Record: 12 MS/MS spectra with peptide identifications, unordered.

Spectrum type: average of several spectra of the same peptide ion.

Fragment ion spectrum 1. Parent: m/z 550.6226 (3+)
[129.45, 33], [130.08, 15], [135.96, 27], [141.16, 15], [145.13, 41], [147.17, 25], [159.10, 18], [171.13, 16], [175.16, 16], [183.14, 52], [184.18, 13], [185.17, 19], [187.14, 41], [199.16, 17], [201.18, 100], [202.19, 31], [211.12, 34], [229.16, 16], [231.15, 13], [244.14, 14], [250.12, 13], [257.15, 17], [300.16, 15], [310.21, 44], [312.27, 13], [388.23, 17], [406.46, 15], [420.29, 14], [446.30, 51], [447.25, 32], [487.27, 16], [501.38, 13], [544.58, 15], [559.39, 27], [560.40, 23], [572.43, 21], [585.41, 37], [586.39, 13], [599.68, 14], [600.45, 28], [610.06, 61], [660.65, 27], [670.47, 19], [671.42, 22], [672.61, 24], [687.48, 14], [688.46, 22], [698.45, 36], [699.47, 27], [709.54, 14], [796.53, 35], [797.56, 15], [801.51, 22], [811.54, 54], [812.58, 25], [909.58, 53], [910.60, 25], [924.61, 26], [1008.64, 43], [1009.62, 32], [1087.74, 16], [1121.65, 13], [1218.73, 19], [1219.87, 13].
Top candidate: SGGETPIVLSHYVYK
Confidence: 99%
Formula: C76H116N18O23
Annotated peaks: {"y10²⁺": 610.06, "y7": 909.58, "y2": 310.21, "y8": 1008.64, "b2": 145.13, "y6": 796.53, "y8 13C": 1009.62, "y11²⁺": 660.65, "y1": 147.17, "y7 13C": 910.60, "y4": 572.43, "y10": 1218.73, "y6 13C": 797.56, "y5": 709.54, "y10 13C": 1219.87, "y9": 1121.65}

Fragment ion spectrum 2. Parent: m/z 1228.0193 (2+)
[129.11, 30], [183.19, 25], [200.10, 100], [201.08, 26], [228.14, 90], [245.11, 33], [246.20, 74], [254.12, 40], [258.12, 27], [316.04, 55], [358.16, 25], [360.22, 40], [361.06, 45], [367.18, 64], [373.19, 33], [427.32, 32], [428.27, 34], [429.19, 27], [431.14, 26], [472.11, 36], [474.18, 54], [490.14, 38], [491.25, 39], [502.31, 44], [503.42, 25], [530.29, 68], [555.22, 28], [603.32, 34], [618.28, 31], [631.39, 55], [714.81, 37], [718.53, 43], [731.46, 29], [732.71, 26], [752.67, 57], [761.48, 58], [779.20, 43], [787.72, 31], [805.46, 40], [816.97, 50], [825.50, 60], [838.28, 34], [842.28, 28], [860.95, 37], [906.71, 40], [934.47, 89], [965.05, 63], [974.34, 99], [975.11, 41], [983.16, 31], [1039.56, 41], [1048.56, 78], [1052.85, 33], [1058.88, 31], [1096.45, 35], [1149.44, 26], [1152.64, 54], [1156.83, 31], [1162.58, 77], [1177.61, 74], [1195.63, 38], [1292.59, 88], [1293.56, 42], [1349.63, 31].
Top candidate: RPIYTSSENEDGDGAGAEDMNIN
Confidence: 99%
Formula: C98H151N29O43S
Annotated peaks: {"y2-H2O": 228.14, "y9 or b8": 934.47, "b11": 1292.59, "b9": 1048.56, "y2": 246.20, "b10": 1177.61, "b4": 530.29, "b3": 367.18, "b5": 631.39, "b6": 718.53, "b11 13C": 1293.56, "b2": 254.12, "b7": 805.46, "y3": 360.22, "y4": 491.25, "b12": 1349.63, "a1": 129.11}

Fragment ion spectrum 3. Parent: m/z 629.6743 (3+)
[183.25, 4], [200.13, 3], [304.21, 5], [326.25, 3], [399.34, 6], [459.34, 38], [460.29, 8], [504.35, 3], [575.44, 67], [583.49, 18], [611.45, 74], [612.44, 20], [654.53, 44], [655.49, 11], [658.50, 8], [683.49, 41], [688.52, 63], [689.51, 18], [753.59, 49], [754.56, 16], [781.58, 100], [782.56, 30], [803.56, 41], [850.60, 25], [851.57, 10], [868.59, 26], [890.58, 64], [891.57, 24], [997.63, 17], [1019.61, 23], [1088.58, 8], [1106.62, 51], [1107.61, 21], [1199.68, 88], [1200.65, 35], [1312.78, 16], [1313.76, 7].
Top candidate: RGVLGGAAVSESDLVPGFR
Confidence: 90%
Formula: C82H135N25O26
Annotated peaks: {"b9": 781.58, "b13": 1199.68, "b7": 611.45, "y5": 575.44, "y8": 890.58, "y6": 688.52, "y10": 1106.62, "a8": 654.53, "y7": 803.56, "y4-NH3": 459.34, "b13 13C": 1200.65, "b9 13C": 782.56, "b10": 868.59, "b10-H2O": 850.60, "y8 13C": 891.57, "y9": 1019.61, "y10 13C": 1107.61, "b7 13C": 612.44, "y6 13C": 689.51, "a7": 583.49, "b11": 997.63, "b14": 1312.78, "b10-H2O 13C": 851.57, "y10-H2O": 1088.58, "y4-NH3 13C": 460.29, "b14 13C": 1313.76, "y2-H2O": 304.21}

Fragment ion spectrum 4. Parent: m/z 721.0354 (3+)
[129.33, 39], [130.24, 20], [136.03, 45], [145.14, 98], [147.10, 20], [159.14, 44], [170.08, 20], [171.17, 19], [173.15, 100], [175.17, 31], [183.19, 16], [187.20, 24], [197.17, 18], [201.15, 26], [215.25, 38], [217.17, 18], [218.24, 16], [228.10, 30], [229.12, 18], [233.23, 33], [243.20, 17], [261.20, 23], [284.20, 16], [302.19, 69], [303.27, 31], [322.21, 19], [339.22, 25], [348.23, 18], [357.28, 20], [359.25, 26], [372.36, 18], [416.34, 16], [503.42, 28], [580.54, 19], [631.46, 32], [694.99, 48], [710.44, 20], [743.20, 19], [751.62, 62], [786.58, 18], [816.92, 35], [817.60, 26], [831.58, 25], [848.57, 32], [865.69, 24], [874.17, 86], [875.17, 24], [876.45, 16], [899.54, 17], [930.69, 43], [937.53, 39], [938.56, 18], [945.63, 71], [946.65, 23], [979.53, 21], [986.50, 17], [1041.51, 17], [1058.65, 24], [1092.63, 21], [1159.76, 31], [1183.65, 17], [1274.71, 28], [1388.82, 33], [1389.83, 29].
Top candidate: TAEINMLNDTINSLQAERK
Confidence: 99%
Formula: C89H153N27O33S
Annotated peaks: {"b2": 173.15, "a2": 145.14, "y15²⁺": 874.17, "y8": 945.63, "b3": 302.19, "y13²⁺": 751.62, "y12²⁺": 694.99, "y16²⁺": 930.69, "y14²⁺": 816.92, "y12": 1388.82, "y5": 631.46, "y2": 303.27, "y10": 1159.76, "y12 13C": 1389.83, "y4": 503.42, "y11": 1274.71, "y7": 831.58, "y9": 1058.65, "b16²⁺": 865.69, "y8 13C": 946.65, "y1": 147.10, "y10²⁺": 580.54, "y7²⁺": 416.34, "b3-H2O": 284.20}

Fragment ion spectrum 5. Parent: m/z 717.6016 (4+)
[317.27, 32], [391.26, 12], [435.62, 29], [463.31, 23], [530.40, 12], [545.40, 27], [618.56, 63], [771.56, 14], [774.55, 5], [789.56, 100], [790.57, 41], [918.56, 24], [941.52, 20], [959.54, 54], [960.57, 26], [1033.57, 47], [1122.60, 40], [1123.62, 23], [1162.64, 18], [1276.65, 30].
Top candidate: SHTHPLGGTAYLNLENEDEPFLN(deam)GIK
Confidence: 90%
Formula: C127H191N33O43
Annotated peaks: {"y7": 789.56, "b12²⁺": 618.56, "b10": 959.54, "y9": 1033.57, "y7 13C": 790.57, "b11": 1122.60, "y3": 317.27, "y11": 1276.65, "y5": 545.40, "b10 13C": 960.57, "y8": 918.56, "b4": 463.31, "b11 13C": 1123.62, "b10-H2O": 941.52, "y10": 1162.64, "y7-H2O": 771.56}

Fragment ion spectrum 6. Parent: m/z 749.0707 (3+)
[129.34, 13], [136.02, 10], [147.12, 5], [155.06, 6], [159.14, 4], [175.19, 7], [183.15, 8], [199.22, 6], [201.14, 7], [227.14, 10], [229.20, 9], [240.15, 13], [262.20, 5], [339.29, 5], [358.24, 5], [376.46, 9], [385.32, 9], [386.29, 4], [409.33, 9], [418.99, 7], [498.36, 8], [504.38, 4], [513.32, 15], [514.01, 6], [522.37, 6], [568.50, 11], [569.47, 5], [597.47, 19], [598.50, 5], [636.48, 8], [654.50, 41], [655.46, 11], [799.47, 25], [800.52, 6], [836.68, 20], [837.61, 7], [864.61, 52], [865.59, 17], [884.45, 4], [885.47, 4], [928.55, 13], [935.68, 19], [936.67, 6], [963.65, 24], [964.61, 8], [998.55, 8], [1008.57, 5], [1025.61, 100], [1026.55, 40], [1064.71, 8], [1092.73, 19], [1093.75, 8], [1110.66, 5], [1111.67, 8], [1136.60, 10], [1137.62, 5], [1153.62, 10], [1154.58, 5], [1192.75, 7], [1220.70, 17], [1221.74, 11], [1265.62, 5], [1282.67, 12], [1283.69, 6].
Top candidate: RLDLVGPIVEQPEYNLFSR
Confidence: 99%
Formula: C102H161N27O30
Annotated peaks: {"y8": 1025.61, "b8": 864.61, "b6": 654.50, "y8 13C": 1026.55, "y6": 799.47, "b9": 963.65, "a8": 836.68, "b5": 597.47, "b10": 1092.73, "b8 13C": 865.59, "b11": 1220.70, "y8²⁺": 513.32, "y7": 928.55, "y10": 1282.67, "y9-H2O²⁺": 568.50, "b11 13C": 1221.74, "b6 13C": 655.46, "y9": 1153.62, "y9-NH3": 1136.60, "y3": 409.33, "b7²⁺": 376.46, "b3": 385.32, "b10 13C": 1093.75, "y5 or b6-H2O": 636.48, "b9 13C": 964.61, "b4": 498.36, "y1": 175.19, "y6 13C": 800.52, "y4": 522.37, "y10 13C": 1283.69, "y8-NH3": 1008.57, "b5 13C": 598.50, "y2": 262.20, "y9 13C": 1154.58, "y10-NH3": 1265.62, "y9-NH3 13C": 1137.62, "y4-H2O": 504.38}

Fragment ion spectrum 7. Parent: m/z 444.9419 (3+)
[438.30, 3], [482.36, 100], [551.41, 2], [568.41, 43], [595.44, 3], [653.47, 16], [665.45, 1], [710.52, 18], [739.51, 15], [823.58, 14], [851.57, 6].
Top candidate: SRPNLLGLPLPR
Confidence: 90%
Formula: C60H105N19O15
Annotated peaks: {"y4": 482.36, "b5": 568.41, "a7": 710.52, "a6": 653.47, "a8": 823.58, "b8": 851.57, "y5": 595.44, "b4-NH3": 438.30}

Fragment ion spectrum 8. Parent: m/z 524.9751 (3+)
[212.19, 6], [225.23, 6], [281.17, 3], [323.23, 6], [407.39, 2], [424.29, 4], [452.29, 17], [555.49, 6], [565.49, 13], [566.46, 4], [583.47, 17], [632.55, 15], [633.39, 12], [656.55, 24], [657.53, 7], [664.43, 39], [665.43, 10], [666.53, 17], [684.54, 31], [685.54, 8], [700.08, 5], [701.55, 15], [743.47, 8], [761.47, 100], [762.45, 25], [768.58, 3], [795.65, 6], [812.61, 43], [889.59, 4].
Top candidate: RIIISTKPPQEYK
Confidence: 90%
Formula: C72H121N19O20
Annotated peaks: {"y6": 761.47, "b7": 812.61, "y5": 664.43, "b6": 684.54, "y6 13C": 762.45, "a6": 656.55, "b6-H2O": 666.53, "b5": 583.47, "b11²⁺": 632.55, "b5-H2O": 565.49, "y5 13C": 665.43, "y6-H2O": 743.47, "b6 13C": 685.54, "a5": 555.49, "b7-NH3": 795.65, "y12-H2O²⁺": 700.08, "y7": 889.59}

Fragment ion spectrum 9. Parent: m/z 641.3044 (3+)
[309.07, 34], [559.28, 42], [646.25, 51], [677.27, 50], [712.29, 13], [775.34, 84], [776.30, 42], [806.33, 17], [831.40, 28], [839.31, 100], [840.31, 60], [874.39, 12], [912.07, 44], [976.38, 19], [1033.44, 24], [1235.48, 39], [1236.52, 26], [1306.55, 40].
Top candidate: VDNSTVASDSDGKSPVSEK
Confidence: 90%
Formula: C77H128N22O35
Annotated peaks: {"y6": 646.25, "y18²⁺": 912.07, "y5": 559.28, "y13": 1306.55, "y12": 1235.48, "y8": 831.40, "y12 13C": 1236.52, "y10": 1033.44, "b10": 976.38}

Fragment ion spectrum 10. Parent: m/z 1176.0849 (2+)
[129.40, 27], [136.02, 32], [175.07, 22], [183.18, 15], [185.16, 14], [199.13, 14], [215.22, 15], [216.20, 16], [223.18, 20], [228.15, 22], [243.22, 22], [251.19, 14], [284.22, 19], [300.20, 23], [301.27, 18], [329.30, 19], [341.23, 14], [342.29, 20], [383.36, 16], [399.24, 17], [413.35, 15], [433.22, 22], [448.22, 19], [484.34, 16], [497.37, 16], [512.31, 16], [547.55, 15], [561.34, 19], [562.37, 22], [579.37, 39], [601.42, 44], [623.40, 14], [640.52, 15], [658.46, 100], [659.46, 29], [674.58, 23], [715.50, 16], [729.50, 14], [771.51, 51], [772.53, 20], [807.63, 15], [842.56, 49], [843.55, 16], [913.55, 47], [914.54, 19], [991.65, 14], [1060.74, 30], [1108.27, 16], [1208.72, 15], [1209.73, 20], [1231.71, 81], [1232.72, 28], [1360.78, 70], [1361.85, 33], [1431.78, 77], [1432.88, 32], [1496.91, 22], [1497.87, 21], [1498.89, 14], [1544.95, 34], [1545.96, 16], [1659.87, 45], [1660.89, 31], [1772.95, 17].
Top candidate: SYTNLLDLAEGNFAALGPAGGSGR
Confidence: 99%
Formula: C102H159N29O35
Annotated peaks: {"y8": 658.46, "y14": 1231.71, "y16": 1431.78, "y15": 1360.78, "y9": 771.51, "y10": 842.56, "y11": 913.55, "y18": 1659.87, "y7": 601.42, "b5": 579.37, "y17": 1544.95, "y15 13C": 1361.85, "immonium Y": 136.02, "y16 13C": 1432.88, "y18 13C": 1660.89, "y12": 1060.74, "y8 13C": 659.46, "y14 13C": 1232.72, "b6-H2O": 674.58, "b5-NH3": 562.37, "y1": 175.07, "y5": 433.22, "a2": 223.18, "y9 13C": 772.53, "b5-H2O": 561.34, "y11 13C": 914.54, "b4-H2O": 448.22, "y19": 1772.95, "y17 13C": 1545.96, "y10 13C": 843.55, "y2-NH3": 215.22, "b7": 807.63, "b9": 991.65, "b2": 251.19}

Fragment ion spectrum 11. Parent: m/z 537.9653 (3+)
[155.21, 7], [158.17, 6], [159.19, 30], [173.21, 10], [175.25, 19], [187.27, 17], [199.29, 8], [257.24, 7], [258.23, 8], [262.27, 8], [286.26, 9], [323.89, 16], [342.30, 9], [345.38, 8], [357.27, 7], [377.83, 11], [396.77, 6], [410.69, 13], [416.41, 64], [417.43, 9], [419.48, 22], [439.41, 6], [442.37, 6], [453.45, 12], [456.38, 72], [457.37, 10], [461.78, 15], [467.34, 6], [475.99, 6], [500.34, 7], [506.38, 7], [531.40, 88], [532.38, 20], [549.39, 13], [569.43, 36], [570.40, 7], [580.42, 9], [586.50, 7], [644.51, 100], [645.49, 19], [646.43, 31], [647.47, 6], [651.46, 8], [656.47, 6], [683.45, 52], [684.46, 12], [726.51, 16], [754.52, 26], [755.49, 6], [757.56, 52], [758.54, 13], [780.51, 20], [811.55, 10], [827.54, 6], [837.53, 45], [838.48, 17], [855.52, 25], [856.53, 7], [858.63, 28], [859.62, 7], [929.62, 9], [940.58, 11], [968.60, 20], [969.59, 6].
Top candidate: RSPDINATLIDAAVR
Confidence: 99%
Formula: C68H118N22O23
Annotated peaks: {"y6": 644.51, "y5": 531.40, "b4": 456.38, "y4": 416.41, "y7": 757.56, "b6": 683.45, "b8-H2O": 837.53, "b5": 569.43, "y8": 858.63, "b7": 754.52, "b8": 855.52, "b8-H2O²⁺": 419.48, "b9": 968.60, "y5 13C": 532.38, "y1": 175.25, "y6 13C": 645.49, "b8-H2O 13C": 838.48, "y7 13C": 758.54, "b6 13C": 684.46, "b7²⁺": 377.83, "b4 13C": 457.37, "y3²⁺": 173.21, "b6²⁺": 342.30, "y4 13C": 417.43, "y9": 929.62, "y3": 345.38, "y8 13C": 859.62, "b8 13C": 856.53, "b5 13C": 570.40, "y2-NH3": 257.24, "b7 13C": 755.49, "b4-NH3": 439.41, "b9-H2O²⁺": 475.99, "y1-NH3": 158.17, "b9 13C": 969.59}

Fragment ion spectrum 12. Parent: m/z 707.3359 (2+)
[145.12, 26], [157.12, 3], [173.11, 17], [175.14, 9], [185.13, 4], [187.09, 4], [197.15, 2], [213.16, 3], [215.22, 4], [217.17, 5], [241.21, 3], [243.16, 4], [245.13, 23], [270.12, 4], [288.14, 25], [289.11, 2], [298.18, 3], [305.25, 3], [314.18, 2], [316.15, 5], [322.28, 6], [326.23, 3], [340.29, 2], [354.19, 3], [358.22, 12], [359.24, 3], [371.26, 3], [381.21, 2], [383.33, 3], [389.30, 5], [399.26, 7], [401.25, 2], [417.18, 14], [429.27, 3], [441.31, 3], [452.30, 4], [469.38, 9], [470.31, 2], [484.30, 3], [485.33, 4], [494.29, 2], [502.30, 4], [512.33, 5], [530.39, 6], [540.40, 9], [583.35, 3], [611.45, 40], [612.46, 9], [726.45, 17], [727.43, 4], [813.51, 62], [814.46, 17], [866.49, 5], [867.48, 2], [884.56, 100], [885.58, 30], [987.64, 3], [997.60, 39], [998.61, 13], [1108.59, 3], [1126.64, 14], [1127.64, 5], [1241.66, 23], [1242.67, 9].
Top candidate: TADELASDAAFFR
Confidence: 99%
Formula: C62H92N16O22; From protein: Chalcone--flavanone isomerase (CHI, Q08704); Position in protein: 68-80
Annotated peaks: {"y8": 884.56, "y7": 813.51, "y5": 611.45, "y9": 997.60, "y8 13C": 885.58, "a2": 145.12, "b3": 288.14, "y11": 1241.66, "y6": 726.45, "b2": 173.11, "y7 13C": 814.46, "b4": 417.18, "y10": 1126.64, "y9 13C": 998.61, "y11 13C": 1242.67, "y3": 469.38, "y5 13C": 612.46, "y4": 540.40, "y1": 175.14, "b4-H2O": 399.26, "y2": 322.28, "b5": 530.39, "b5-H2O": 512.33, "y8-H2O": 866.49, "y10 13C": 1127.64, "a4": 389.30, "a5": 502.30, "b3-H2O": 270.12, "y6 13C": 727.43, "y3-NH3": 452.30, "y2-NH3": 305.25, "b6-H2O": 583.35, "y1-H2O": 157.12, "y10-H2O": 1108.59, "y3 13C": 470.31}

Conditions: Source species: Zea mays. The peptide ions were fragmented by HCD. Fragment tolerance: 0.5 m/z.